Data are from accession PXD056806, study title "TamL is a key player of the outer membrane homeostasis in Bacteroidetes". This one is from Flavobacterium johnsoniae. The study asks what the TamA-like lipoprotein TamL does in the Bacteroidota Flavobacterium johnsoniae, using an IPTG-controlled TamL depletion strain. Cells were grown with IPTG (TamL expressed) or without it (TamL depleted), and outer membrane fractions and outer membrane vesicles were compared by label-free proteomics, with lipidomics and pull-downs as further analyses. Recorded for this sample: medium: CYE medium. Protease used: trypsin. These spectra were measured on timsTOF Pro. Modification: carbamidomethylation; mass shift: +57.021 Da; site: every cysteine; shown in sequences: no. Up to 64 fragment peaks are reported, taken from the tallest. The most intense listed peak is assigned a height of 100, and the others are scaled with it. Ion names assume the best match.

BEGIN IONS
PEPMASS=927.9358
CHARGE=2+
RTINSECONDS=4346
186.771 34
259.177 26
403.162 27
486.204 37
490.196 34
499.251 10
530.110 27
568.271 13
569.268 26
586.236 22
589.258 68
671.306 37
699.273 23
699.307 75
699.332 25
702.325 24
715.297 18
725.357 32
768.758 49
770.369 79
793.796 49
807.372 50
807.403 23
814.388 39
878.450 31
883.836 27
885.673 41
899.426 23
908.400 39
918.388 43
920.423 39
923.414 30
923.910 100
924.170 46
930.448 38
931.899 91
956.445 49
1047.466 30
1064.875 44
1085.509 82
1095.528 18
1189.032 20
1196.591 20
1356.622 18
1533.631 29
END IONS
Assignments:
ion	m/z
y5	568.271
y6 +M	699.307
y8 +SI	899.426
y9 +W	1085.509
y12 +GDV	1356.622
y14^2 +QE	807.372
b5	499.251
b7 +GD	671.306
b8 +V	770.369
b9 +W	956.445
Matches:
1) AAVQEGDVWSIMGSYNK - 90%
Chemical formula: C81H123N21O27S
Calculated monoisotopic mass: 1853.8618 Da
Precursor error: -2.6 ppm
Backbone bonds with an ion: 7 of 16
Neutral mass: 1853.857 Da
Residues whose order the peaks leave open: A1-V3, Q4-E5, G6-D7, S10-I11, G13-K17